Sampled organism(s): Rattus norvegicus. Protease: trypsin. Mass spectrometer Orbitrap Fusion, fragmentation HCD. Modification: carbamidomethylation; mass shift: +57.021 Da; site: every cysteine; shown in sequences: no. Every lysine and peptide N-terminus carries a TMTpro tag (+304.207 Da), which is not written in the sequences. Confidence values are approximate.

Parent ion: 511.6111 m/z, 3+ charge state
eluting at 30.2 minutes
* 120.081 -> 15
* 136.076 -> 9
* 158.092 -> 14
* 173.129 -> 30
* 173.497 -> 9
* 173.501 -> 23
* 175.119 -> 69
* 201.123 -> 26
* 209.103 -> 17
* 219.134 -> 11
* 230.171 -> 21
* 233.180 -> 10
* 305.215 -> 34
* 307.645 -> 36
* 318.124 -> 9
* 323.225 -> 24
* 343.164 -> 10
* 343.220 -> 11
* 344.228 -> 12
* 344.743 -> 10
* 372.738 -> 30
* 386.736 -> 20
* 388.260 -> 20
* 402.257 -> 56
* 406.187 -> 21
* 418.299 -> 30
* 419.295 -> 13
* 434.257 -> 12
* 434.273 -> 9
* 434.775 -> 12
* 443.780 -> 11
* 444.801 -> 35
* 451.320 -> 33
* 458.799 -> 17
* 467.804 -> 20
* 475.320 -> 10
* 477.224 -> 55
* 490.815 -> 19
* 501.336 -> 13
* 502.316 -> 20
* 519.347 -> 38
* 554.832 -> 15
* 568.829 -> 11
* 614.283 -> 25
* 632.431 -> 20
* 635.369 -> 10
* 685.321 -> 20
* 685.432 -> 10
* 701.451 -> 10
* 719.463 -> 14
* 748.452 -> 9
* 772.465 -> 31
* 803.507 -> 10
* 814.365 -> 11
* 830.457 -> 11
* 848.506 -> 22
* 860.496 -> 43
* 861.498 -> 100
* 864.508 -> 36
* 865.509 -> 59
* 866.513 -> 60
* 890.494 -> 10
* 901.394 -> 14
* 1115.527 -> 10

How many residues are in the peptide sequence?
The peptide has 11 residues.

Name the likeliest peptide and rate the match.
LTLSEAHAACR
Est. probability: 99%
Could also be: none found

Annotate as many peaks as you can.
y1-17 at 158.092, y1 at 175.119, intact tag at 305.215, y5^2+ at 307.645, y2-17 at 318.124, y6^2+ at 343.164, y3 at 406.187, b1 at 418.299, y4 at 477.224, b2-18 at 501.336, b2 at 519.347, y5 at 614.283, b3 at 632.431, y6 at 685.321, b4-18 at 701.451, b4 at 719.463, y7 at 814.365, b5 at 848.506, y8 at 901.394, y10 at 1115.527

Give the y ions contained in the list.
y1, y3, y4, y5, y6, y7, y8 and y10.

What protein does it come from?
Hyaluronan and proteoglycan link protein 2 (Hapln2, A6J644), residues 257 to 267.

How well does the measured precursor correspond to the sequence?
theoretical_mz=511.6107; error=+0.9 ppm.

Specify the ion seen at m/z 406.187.
The peak at m/z 406.187 comes from y3, that is, the last 3 residues (ACR), charge 1+.